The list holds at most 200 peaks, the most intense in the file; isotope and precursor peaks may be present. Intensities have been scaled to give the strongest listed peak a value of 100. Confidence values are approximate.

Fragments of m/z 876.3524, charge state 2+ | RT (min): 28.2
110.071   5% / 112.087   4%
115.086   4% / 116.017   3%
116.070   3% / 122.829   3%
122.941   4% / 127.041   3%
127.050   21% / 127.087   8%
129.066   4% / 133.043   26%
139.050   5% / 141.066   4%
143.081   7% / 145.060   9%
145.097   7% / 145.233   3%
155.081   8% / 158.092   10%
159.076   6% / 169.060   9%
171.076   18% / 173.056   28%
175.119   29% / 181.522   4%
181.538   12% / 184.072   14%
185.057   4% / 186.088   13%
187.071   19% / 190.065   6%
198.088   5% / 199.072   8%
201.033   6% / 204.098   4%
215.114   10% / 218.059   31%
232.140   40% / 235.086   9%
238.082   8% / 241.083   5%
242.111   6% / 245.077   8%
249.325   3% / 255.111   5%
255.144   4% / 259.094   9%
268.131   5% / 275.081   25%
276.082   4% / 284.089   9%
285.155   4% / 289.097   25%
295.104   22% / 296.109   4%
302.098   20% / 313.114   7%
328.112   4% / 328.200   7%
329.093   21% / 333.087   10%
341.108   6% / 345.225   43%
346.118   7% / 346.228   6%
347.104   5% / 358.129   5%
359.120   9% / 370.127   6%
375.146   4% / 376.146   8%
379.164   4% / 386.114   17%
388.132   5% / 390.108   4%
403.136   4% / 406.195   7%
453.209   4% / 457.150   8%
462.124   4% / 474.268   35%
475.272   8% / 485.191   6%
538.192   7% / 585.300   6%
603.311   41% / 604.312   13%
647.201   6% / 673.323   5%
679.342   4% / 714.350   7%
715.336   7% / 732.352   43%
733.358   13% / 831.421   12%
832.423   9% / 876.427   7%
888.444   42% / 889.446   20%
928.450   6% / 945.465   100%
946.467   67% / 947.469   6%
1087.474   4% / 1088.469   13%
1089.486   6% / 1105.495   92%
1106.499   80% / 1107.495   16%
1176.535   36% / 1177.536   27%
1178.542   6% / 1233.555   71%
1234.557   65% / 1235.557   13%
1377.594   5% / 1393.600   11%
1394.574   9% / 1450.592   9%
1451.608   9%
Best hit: GDEGC(cam)GAC(cam)GGVQ(deam)EELGR (secure, 99%)
Formula: C66H106N22O30S2
Error: +0.9 ppm
Explained intensity: 74%
Backbone bonds with an ion: 15 of 16
Source protein: EMILIN-1 (Emilin1, Q99K41)
Position in protein: 579-595
Measured neutral mass: 1750.690 Da
Annotated peaks:
175.119 y1 +R
232.140 y2 +G
345.225 y3 +L
474.268 y4 +E
603.311 y5 +E
732.352 y6 +Q(deam)
831.421 y7 +V
888.444 y8 +G
945.465 y9 +G
1105.495 y10 +C(cam)
1176.535 y11 +A
1233.555 y12 +G
173.056 b2 +GD
302.098 b3 +E
359.120 b4 +G
158.092 y1-NH3
215.114 y2-NH3
328.200 y3-NH3
585.300 y5-H2O
1088.469 y10-NH3
284.089 b3-H2O
341.108 b4-H2O
145.060 a2
129.066 internal GA
159.076 internal EG-CO
169.060 internal EG-H2O
187.071 internal EG
190.065 internal GC(cam)-CO
218.059 internal GC(cam)
241.083 internal Q(deam)E-H2O
245.077 internal DE
259.094 internal Q(deam)E
275.081 internal GC(cam)G
289.097 internal C(cam)GA
329.093 internal EGC(cam)-H2O
346.118 internal GC(cam)GA
347.104 internal EGC(cam)
370.127 internal Q(deam)EE-H2O
388.132 internal Q(deam)EE
112.087 R-NH3 immonium
133.043 C(cam) immonium
276.082 internal GC(cam)G iso1
346.228 y3 iso1
475.272 y4 iso1
604.312 y5 iso1
733.358 y6 iso1
832.423 y7 iso1
889.446 y8 iso1
946.467 y9 iso1
947.469 y9 iso2
1106.499 y10 iso1
1107.495 y10 iso2
1177.536 y11 iso1
1178.542 y11 iso2
1234.557 y12 iso1
1235.557 y12 iso2

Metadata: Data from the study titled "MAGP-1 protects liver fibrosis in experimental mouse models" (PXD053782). In terms of species, the sample is from Mus musculus. Conditions of this sample: material: liver extracellular matrix scaffold; genotype: wild type (Mfap2+/+ littermate); treatment: carbon tetrachloride (CCl4) injection; time: 8 weeks of CCl4; extract: decellularized insoluble matrix, in-solution digest. The peptides come from proteins digested with trypsin. Instrument and fragmentation method: LTQ Orbitrap Elite, HCD.